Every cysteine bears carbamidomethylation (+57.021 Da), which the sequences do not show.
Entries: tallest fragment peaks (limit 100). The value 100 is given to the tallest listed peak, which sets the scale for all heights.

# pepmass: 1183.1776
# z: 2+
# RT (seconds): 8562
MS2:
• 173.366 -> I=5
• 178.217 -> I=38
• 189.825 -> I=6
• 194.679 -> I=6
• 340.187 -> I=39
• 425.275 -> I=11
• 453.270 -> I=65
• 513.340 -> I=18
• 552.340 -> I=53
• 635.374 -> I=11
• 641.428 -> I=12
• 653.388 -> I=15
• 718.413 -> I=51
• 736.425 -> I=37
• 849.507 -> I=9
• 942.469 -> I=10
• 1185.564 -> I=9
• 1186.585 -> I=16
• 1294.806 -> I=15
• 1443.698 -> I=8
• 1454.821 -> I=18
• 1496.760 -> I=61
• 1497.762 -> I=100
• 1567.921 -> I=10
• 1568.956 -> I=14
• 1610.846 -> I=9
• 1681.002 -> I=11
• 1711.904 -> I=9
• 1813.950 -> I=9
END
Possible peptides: {"TGLENGILLCELLNAIKPGLVK": "90%"}
Monoisotopic mass: 2364.3451 Da
Bond coverage: 6 of 21
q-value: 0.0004
Source protein: LIM and calponin homology domains-containing protein 1 (LIMCH1, Q9UPQ0)
Position in protein: 46-67
Protein's organism: Homo sapiens
Order not fixed by the main ion series: T1-I7, E11-I16, P18-K22
Peaks accounted for: 513.340 -> y5 | 641.428 -> y6 | 1294.806 -> y12 | 1454.821 -> y13 | 1567.921 -> y14 | 1681.002 -> y15

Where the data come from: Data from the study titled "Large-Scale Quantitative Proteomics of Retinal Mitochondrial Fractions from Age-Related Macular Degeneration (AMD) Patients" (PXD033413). Derived from Homo sapiens. Experimental condition: material: retinal pigment epithelium, organelle-enriched fraction; clinical group: early AMD (Minnesota Grading System stage 2). Digested with trypsin. Acquisition was done on Orbitrap Fusion Lumos.